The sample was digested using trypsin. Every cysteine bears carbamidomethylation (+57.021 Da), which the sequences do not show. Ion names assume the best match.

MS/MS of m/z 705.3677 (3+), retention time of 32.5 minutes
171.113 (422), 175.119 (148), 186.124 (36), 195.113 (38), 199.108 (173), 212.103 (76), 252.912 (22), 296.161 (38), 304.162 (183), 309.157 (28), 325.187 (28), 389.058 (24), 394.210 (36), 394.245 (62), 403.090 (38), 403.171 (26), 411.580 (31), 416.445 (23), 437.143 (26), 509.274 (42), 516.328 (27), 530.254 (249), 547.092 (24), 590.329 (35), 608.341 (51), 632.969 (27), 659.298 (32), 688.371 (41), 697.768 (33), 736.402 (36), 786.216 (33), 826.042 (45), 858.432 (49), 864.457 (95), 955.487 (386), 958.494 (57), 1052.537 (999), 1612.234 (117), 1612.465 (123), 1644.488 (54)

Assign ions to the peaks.
171.113 = a2, 175.119 = y1, 195.113 = internal PP, 199.108 = b2, 212.103 = internal PN, 296.161 = b3, 304.162 = y2, 309.157 = internal PPN, 325.187 = internal PNL, 394.210 = internal QPPA, 394.245 = internal PPAK, 509.274 = internal PPNLS, 530.254 = y4, 608.341 = internal PPNLSV, 659.298 = y5, 858.432 = y7, 955.487 = y8, 958.494 = y17++, 1052.537 = y9

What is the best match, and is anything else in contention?
TPPPNLSVQQPPAKEPEER
Probability: 99%

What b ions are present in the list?
b2 and b3.

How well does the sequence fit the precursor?
The error is +0.4 ppm, given a calculated m/z of 705.3674.